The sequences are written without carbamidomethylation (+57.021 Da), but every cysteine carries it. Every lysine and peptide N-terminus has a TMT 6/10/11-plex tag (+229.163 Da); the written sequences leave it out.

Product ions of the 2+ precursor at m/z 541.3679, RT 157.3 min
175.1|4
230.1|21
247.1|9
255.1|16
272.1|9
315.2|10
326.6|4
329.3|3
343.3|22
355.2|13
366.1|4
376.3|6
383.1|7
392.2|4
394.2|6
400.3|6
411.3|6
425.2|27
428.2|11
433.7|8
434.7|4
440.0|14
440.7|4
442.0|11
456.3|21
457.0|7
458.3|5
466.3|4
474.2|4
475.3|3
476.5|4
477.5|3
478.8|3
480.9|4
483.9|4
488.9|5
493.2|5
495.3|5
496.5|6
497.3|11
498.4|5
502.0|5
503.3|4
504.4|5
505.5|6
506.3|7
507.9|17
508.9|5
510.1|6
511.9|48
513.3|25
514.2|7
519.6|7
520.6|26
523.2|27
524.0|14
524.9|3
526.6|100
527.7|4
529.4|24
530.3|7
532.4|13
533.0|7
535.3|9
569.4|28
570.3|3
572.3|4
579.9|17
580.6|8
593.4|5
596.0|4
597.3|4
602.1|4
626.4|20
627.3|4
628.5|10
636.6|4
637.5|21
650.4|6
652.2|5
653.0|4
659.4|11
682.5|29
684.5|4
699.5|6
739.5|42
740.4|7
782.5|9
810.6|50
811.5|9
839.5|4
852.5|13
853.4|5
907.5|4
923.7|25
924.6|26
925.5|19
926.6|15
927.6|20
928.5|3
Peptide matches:
  ILLLQPR (confidence 0.75)
  LLLLQPR (confidence 0.10)
  ILLIQPR (confidence 0.10)
Annotated peaks (first sequence): 175.1 (y1+), 272.1 (y2+), 400.3 (y3+), 513.3 (y4+), 626.4 (y5+), 739.5 (y6+), 343.3 (b1+), 456.3 (b2+), 569.4 (b3+), 682.5 (b4+), 810.6 (b5+), 907.5 (b6+), 255.1 (y2-NH3+), 315.2 (a1+), 782.5 (a5+), 532.4 (parent-H2O++), 514.2 (y4+ isotope), 570.3 (b3+ isotope), 627.3 (y5+ isotope), 740.4 (y6+ isotope), 811.5 (b5+ isotope)

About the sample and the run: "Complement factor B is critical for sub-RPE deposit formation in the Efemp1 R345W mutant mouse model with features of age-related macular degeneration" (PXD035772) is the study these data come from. The material is from Mus musculus. The peptides come from proteins digested with trypsin. Spectra from Orbitrap Fusion Lumos, fragmentation method CID. Low-resolution MS/MS; allow 0.5 m/z on fragment masses.